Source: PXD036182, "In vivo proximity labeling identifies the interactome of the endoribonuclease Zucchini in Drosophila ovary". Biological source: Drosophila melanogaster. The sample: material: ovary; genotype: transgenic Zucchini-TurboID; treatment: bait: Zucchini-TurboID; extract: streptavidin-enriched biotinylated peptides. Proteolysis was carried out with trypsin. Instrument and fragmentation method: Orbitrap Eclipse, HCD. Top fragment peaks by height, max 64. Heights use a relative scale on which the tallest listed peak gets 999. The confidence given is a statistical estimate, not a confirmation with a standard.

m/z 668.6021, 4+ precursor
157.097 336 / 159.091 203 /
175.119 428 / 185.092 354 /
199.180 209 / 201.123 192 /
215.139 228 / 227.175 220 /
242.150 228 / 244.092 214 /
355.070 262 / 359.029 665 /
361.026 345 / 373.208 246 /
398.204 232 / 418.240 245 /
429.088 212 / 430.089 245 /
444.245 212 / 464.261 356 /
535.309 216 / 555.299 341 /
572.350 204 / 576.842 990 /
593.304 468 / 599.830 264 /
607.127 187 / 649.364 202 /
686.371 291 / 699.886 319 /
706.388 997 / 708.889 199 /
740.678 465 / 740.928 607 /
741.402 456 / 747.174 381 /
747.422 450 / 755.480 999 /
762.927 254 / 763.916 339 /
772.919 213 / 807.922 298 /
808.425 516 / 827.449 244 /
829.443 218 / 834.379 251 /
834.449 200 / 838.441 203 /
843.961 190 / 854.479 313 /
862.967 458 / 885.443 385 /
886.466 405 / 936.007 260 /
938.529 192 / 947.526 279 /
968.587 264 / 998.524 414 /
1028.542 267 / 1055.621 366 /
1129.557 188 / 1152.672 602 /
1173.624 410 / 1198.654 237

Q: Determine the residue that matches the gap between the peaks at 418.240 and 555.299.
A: The spacing of 137.059 matches histidine (H), whose residue mass is 137.059.

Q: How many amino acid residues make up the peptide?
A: A total of 25 residues.

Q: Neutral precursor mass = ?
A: 2670.379 Da, obtained as 4 × (m/z − 1.00728).

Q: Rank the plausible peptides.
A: SPGQFVSMLAELNVESKLSVHGVSR, 99%

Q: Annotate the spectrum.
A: a2 157.097; y1 175.119; b2 185.092; y4 418.240; int. VESK 444.245; y10++ 535.309; y5 555.299; y11++ 599.830; y12++ 649.364; y13++ 706.388; y7 741.402; y14++ 762.927; y15++ 827.449; b8 834.379; y8 854.479; y16++ 862.967; y19++ 1028.542; y11 1198.654

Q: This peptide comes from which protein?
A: LD21924p (Dmel\CG9300, Q9VW10), residues 239 to 263.